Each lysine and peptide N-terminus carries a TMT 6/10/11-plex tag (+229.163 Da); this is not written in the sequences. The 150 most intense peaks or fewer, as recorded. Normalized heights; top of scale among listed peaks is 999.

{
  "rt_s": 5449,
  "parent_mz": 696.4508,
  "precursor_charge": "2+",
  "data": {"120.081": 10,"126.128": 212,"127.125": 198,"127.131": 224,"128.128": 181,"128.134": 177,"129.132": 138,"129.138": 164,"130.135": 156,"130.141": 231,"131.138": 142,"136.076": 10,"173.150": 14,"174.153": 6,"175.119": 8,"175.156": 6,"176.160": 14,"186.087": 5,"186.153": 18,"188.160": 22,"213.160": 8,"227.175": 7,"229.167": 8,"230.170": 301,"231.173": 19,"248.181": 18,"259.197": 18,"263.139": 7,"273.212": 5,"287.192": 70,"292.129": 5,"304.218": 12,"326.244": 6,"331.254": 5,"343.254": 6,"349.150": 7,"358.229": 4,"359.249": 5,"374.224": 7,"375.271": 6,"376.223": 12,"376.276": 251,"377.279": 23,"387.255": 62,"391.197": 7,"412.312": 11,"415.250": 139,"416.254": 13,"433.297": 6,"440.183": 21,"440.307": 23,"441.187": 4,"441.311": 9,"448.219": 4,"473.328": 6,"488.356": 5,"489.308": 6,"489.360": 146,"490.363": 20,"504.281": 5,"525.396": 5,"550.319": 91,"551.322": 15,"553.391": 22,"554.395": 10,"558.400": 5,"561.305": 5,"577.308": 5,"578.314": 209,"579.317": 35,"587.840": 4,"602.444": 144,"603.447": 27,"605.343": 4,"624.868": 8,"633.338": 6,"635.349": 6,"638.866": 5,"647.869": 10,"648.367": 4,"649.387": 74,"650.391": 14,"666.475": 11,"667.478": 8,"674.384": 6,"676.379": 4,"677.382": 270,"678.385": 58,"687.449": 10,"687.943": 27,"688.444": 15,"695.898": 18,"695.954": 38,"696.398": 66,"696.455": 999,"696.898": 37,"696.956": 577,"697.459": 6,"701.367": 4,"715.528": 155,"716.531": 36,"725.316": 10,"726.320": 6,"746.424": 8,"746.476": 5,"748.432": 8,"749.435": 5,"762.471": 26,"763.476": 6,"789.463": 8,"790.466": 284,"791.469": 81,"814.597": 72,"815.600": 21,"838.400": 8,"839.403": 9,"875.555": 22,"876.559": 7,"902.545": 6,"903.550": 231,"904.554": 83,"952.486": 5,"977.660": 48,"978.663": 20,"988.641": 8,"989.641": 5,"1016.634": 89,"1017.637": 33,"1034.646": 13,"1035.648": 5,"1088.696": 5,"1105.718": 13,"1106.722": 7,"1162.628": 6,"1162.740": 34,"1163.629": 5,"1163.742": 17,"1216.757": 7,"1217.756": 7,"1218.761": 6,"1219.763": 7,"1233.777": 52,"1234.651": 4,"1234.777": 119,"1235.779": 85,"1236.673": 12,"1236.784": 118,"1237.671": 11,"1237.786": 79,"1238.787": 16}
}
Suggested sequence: GQYVLLIK (strong)
Modified residues: only the fixed ones
Monoisotopic mass: 1390.8954 Da
Explained intensity: 85%
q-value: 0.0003
Measured neutral mass: 1390.887 Da
Order not shown by the fragments: none
Explained peaks:
126.128	reporter ion
127.125	reporter ion
127.131	reporter ion
128.128	reporter ion
128.134	reporter ion
129.132	reporter ion
129.138	reporter ion
130.135	reporter ion
130.141	reporter ion
131.138	reporter ion
136.076	Imm-Y
213.160	int VL
227.175	int LL
230.170	intact tag
231.173	intact tag 13C
259.197	a1
263.139	int YV
287.192	b1
292.129	int QY
326.244	int VLL
359.249	y1-NH3
376.223	int YVL
376.276	y1
377.279	y1 13C
387.255	a2
391.197	int QYV
415.250	b2
416.254	b2 13C
489.308	int YVLL
489.360	y2
490.363	y2 13C
504.281	int QYVL
550.319	a3
551.322	a3 13C
578.314	b3
579.317	b3 13C
602.444	y3
603.447	y3 13C
649.387	a4
650.391	a4 13C
677.382	b4
678.385	b4 13C
687.449	precursor-H2O++
687.943	precursor-NH3++
688.444	precursor-NH3++ 13C
696.455	precursor++
696.956	precursor++ 13C
697.459	precursor++ 13C2
715.528	y4
716.531	y4 13C
762.471	a5
763.476	a5 13C
790.466	b5
791.469	b5 13C
814.597	y5
815.600	y5 13C
875.555	a6
876.559	a6 13C
903.550	b6
904.554	b6 13C
977.660	y6
978.663	y6 13C
988.641	a7
989.641	a7 13C
1016.634	b7
1017.637	b7 13C
1088.696	y7-NH3
1105.718	y7
1106.722	y7 13C

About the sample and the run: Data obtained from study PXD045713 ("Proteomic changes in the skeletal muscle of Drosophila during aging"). Material from Drosophila melanogaster was analysed. Recorded for this sample: run type: fraction series; strain: w1118; material: thorax (skeletal muscle), male; mixed conditions: age 1 week and 8 weeks; fraction: 13. Digestion of the proteins employed trypsin. Spectra were recorded on Orbitrap Fusion using HCD fragmentation.